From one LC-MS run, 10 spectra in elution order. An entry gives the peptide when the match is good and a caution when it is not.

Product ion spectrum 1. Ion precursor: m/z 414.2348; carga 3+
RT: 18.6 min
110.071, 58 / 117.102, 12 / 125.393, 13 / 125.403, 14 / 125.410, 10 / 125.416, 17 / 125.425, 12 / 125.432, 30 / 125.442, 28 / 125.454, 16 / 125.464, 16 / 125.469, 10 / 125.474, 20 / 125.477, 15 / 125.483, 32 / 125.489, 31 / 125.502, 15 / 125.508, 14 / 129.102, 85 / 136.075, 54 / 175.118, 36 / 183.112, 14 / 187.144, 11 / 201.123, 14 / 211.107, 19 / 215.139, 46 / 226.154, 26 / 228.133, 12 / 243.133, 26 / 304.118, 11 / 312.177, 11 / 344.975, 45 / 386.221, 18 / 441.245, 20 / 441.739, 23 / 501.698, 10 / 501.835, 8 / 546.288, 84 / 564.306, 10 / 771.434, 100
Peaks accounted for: y6 = 771.434, y4 = 546.288, Imm-H = 110.071, a2 = 215.139, y1 = 175.118, b2 = 243.133, y7-17^2+ = 441.739, y6^2+ = 386.221, y2 = 312.177, y9^2+ = 564.306
Best candidate: IEVQPKPHHR (prob. 0.99)
Error: -0.9 ppm
Observed mass: 1239.683 Da
Order taken from the database: V3-Q4, P5-K6, P7-H8

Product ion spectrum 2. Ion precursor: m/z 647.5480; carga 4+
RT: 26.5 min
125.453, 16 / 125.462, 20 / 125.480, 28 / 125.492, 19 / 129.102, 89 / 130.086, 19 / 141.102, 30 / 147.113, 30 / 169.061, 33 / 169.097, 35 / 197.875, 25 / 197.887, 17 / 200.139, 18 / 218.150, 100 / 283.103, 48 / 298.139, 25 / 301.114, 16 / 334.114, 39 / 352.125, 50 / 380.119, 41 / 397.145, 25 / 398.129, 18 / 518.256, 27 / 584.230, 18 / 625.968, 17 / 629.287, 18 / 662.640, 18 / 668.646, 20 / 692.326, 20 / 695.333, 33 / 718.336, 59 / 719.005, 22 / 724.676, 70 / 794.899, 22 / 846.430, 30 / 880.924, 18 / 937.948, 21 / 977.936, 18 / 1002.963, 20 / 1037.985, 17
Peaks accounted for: y2 = 218.150, y1-18 = 129.102, y22^3+ = 724.676, y8 = 718.336, b3-18 = 283.103, internal PA = 169.097, b2-18 = 169.061, y14^2+ = 695.333, internal PA-28 = 141.102, y9 = 846.430, y1 = 147.113, y6 = 518.256, b4-18 = 397.145, internal PAE = 298.139, y16^2+ = 794.899, y19^2+ = 937.948, y21^3+ = 692.326, y20^3+ = 668.646, y1-17 = 130.086, internal PAENGD = 584.230, b4-17 = 398.129, y7-18 = 629.287, y18^2+ = 880.924, y2-18 = 200.139, y21^2+ = 1037.985, b3 = 301.114
Best candidate: EGNNPAENGDAKTDQAQKAEGAGDAK at M+1 (prob. 0.90)
Observed mass: 2586.163 Da (M+1 peak)
Order taken from the database: E1-N3, G9-D10, A11-K12, T13-Q17, A19-E20, G21-D24

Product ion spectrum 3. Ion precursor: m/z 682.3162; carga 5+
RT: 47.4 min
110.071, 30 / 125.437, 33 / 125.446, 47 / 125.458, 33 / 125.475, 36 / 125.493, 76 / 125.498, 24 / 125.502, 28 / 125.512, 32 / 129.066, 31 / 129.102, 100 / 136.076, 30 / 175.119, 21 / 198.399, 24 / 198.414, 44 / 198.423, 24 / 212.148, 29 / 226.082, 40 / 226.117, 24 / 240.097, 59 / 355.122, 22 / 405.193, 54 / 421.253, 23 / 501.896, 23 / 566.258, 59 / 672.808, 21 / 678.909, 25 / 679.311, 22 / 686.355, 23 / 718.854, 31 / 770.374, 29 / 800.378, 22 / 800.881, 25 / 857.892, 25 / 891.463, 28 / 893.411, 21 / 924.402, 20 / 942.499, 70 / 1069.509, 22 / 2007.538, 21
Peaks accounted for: y1-18 = 129.102, y5 = 566.258, y7^2+ = 405.193, b2-17 = 226.082, precursor-17^5+ = 678.909, b3-17 = 355.122, y8 = 924.402
Best candidate: QNENEEENLDKEQTGNLKQELDDKSATC(cam)K (prob. 0.60)
Observed mass: 3406.545 Da

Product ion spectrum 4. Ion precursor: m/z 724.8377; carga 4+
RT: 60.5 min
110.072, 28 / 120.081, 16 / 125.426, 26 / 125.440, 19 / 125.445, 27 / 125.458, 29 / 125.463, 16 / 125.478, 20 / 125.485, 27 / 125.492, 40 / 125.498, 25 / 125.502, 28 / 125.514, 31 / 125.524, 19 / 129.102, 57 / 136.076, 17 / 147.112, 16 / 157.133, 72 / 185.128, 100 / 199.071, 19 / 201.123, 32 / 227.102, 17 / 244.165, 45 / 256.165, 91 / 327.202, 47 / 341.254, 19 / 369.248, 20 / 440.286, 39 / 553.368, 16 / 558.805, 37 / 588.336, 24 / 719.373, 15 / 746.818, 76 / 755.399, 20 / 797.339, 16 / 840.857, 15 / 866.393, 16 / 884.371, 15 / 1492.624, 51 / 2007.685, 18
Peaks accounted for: b2 = 185.128, b3 = 256.165, y12^2+ = 746.818, a2 = 157.133, y1-18 = 129.102, y12 = 1492.624, internal AALA = 327.202, y2 = 244.165, b5 = 440.286, y5 = 588.336, b4 = 369.248, a4 = 341.254, internal PE = 227.102, b6 = 553.368, y1 = 147.112, y13^2+ = 797.339, y6 = 719.373, y14^2+ = 840.857, y15^2+ = 884.371
Best candidate: LAALALASSENSSSTPEEC(cam)EEMSEKPK at M+1 (prob. 0.90)
Observed mass: 2895.322 Da (M+1 peak)
Order taken from the database: L1-A2, A7-S12, P16-E21, S23-K25

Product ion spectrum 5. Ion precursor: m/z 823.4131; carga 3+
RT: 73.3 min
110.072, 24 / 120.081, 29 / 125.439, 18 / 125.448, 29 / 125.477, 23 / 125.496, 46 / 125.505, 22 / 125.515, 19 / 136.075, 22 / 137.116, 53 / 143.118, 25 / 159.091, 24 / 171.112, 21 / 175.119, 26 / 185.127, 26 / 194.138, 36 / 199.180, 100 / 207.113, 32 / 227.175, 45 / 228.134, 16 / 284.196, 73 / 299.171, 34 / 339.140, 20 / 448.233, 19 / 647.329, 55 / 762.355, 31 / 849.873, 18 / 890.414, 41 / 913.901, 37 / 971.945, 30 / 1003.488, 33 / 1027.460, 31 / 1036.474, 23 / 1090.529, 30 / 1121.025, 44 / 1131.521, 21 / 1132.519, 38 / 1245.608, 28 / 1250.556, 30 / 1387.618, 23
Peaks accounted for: a2 = 199.180, b3 = 284.196, y6 = 647.329, b2 = 227.175, y20^2+ = 1121.025, y8 = 890.414, y16-17^2+ = 913.901, internal GLQ = 299.171, y9 = 1003.488, y18-17^2+ = 1027.460, y7 = 762.355, y17^2+ = 971.945, y11 = 1250.556, y10 = 1090.529, y1 = 175.119, internal LG-28 = 143.118, Imm-H = 110.072, y12 = 1387.618, internal LG = 171.112, y4 = 448.233, y15-17^2+ = 849.873, internal QV = 228.134
Best candidate: ILGLQVQQAEHC(cam)SIQDAQAAMR at M+1 (prob. 0.90)
Observed mass: 2467.217 Da (M+1 peak)
Order taken from the database: L4-Q5, V6-E10, A17-Q18, A19-M21

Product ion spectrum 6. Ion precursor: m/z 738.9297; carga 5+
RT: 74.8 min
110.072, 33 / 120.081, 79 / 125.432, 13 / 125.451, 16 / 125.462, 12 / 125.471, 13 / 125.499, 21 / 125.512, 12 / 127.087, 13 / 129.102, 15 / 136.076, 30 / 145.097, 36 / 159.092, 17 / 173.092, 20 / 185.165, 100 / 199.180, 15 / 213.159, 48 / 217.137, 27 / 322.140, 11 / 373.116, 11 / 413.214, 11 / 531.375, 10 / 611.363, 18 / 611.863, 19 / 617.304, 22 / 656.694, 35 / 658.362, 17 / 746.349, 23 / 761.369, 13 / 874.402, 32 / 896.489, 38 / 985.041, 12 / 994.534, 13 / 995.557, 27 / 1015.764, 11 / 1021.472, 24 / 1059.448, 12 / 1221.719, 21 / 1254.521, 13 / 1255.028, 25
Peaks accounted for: a2 = 185.165, Imm-F = 120.081, b2 = 213.159, internal TA-28 = 145.097, Imm-H = 110.072, y8 = 874.402, y21^2+ M+1 = 1255.028, y9 = 1021.472, y6 = 746.349, y5 = 617.304, internal TA = 173.092, Imm-W = 159.092, y1-18 = 129.102, y21^2+ = 1254.521, y3 = 413.214
Best candidate: VLTAMNQTWHPEHFFC(cam)SHC(cam)GEVFGAEGFHEK at M+1 (prob. 0.60)
Observed mass: 3689.612 Da (M+1 peak)

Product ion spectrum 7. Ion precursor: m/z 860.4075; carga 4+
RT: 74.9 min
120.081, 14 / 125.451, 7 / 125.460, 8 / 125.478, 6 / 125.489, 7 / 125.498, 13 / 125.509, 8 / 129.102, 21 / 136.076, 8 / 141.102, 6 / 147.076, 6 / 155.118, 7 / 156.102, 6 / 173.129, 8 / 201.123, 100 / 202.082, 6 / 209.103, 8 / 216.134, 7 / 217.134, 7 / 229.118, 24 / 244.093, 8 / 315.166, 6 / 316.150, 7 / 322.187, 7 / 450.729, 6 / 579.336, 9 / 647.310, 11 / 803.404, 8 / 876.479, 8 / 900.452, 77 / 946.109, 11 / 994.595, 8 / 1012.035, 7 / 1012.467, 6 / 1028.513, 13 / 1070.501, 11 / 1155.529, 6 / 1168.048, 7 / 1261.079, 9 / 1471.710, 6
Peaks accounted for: a2 = 201.123, y8 = 900.452, b2 = 229.118, Imm-F = 120.081, y9 = 1028.513, y5 = 647.310, y29^3+ = 1070.501, y22^2+ = 1261.079, y7 = 803.404, internal SK = 216.134, y20^2+ = 1168.048, b3 = 316.150, y8^2+ = 450.729, internal NS = 202.082, internal SLN = 315.166
Best candidate: DISSSLNSLADSNAREFEEESKQPGVSEQQR at M+1 (prob. 0.90)
Observed mass: 3437.601 Da (M+1 peak)
Order taken from the database: D1-I2, S4-L9, A10-D11, S12-K22, G25-V26, S27-R31

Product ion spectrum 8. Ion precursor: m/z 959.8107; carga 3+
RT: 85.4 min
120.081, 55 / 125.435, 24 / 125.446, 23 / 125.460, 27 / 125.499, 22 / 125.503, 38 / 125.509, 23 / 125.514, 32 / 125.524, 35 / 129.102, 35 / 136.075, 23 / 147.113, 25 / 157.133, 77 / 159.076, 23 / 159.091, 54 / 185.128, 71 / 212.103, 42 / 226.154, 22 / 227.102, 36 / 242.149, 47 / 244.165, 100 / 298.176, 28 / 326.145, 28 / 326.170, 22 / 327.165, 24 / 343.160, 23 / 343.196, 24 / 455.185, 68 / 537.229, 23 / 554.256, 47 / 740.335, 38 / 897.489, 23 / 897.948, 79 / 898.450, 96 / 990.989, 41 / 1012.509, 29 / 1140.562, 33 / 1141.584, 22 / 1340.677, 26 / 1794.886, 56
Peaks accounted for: y2 = 244.165, y15^2+ M+1 = 898.450, y15^2+ = 897.948, a2 = 157.133, b2 = 185.128, internal PNNE = 455.185, y15 = 1794.886, Imm-F = 120.081, Imm-W = 159.091, internal PNNEV = 554.256, b3 = 242.149, internal PN = 212.103, y16^2+ = 990.989, internal PNNEVW = 740.335, internal PE = 227.102, y1-18 = 129.102, y9 = 1140.562, y8 = 1012.509, internal PNN = 326.145, y11 = 1340.677, y1 = 147.113, b4 = 343.196, internal NEV = 343.160, y7 = 897.489, Imm-Y = 136.075, internal GT = 159.076, y2-18 = 226.154, internal PEV = 326.170
Best candidate: ALGTPNNEVWPEVESLQDYKNTFPK at M+1 (prob. 0.90)
Observed mass: 2876.410 Da (M+1 peak)
Order taken from the database: A1-L2, P5-V9, P11-E14, S15-L16, Y19-F23

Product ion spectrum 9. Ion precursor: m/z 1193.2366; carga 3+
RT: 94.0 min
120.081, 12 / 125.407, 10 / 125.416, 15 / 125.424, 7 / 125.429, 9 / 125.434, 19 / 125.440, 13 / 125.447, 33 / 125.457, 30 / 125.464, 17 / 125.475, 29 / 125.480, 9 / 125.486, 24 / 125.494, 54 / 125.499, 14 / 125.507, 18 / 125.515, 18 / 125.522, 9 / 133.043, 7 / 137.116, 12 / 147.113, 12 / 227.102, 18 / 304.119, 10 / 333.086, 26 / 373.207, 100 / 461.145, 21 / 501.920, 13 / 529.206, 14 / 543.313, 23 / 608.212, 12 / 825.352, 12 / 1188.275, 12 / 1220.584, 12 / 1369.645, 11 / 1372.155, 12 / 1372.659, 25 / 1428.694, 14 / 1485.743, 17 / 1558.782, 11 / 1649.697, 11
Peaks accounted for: y3 = 373.207, b3 = 333.086, b13-18 = 1372.659, y5 = 543.313, b5 = 461.145, internal EP = 227.102, y25^2+ = 1428.694, b6 = 608.212, y14^2+ = 825.352, y1 = 147.113, y24^2+ = 1372.155, y21^2+ = 1220.584, Imm-F = 120.081, y14 = 1649.697, y27^2+ = 1558.782, a1 = 133.043
Best candidate: C(cam)GDGAFLLTTTPRPVIVEPMEQFDDEDGLPEK at M+1 (prob. 0.90)
Observed mass: 3576.688 Da (M+1 peak)
Order taken from the database: C1-D3, G4-A5, P12-E18, P19-D27, G28-L29, P30-E31

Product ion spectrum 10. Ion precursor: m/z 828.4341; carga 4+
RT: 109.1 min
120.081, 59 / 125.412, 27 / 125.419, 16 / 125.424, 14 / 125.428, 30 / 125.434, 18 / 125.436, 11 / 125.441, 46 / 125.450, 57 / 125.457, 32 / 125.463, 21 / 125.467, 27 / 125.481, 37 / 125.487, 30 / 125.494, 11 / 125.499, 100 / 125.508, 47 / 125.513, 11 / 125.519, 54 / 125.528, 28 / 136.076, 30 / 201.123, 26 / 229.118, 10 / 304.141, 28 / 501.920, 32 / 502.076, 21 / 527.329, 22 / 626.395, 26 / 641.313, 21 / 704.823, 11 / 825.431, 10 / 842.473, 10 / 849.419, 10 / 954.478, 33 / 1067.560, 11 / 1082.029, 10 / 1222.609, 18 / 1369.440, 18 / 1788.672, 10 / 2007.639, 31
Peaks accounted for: Imm-F = 120.081, y8 = 954.478, Imm-Y = 136.076, b6 = 626.395, b5 = 527.329, y5 = 641.313, y9 = 1067.560, b8 = 842.473, y7 = 825.431
Best candidate: RAVSLVTDSTSTFLSQTTYALIEAITEYTK at M+1 (prob. 0.60)
Observed mass: 3309.707 Da (M+1 peak)

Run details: Derived from Homo sapiens. The study asks how HSP90 inhibition kills Burkitt lymphoma cells, after a compound screen across 17 Burkitt lymphoma cell lines. Global proteome and phosphotyrosine profiling were done in Burkitt lymphoma lines (Daudi, DG75) treated with an HSP90 inhibitor, and in cells expressing constitutively active TEL-SYK. The sample: material: Burkitt lymphoma cells; extract: whole proteome; method: Q Exactive LC-MS/MS. Protease for the digest: trypsin. Fragmentation method: HCD.